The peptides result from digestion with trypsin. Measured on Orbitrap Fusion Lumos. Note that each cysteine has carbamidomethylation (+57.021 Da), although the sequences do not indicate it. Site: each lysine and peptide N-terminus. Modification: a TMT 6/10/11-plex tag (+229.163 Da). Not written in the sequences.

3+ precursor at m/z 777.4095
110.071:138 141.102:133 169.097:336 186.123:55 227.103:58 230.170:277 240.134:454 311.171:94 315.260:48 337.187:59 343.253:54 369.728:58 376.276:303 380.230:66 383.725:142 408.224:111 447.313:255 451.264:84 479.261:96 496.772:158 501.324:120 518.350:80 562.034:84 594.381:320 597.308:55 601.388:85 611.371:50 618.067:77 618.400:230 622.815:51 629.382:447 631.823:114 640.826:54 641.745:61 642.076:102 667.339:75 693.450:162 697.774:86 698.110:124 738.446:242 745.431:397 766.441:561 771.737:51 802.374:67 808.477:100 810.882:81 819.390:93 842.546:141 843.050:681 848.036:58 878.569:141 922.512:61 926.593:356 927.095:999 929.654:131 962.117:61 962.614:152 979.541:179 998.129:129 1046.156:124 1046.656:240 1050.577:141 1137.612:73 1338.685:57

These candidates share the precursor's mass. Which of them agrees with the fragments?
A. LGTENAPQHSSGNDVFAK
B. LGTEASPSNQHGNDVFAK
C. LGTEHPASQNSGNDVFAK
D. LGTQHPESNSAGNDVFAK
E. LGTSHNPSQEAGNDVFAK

Which one? D, LGTQHPESNSAGNDVFAK. The counts of b and y ions that match are 10 for A, 10 for B, 10 for C, 19 for D and 12 for E.

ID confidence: 0.99
Assignments: 110.071: immonium H, 230.170: tag ion, 315.260: a1, 343.253: b1, 376.276: y1, 383.725: b5^2+, 447.313: y2, 496.772: b7^2+, 501.324: b3, 594.381: y3, 597.308: b9^2+, 601.388: a4, 611.371: b4-18, 629.382: b4, 631.823: b10-18^2+, 640.826: b10^2+, 667.339: b11-18^2+, 693.450: y4, 738.446: a5, 766.441: b5, 771.737: parent-17^3+, 808.477: y5, 810.882: b14-17^2+, 819.390: b14^2+, 922.512: y6, 979.541: y7, 1050.577: y8, 1137.612: y9, 1338.685: y11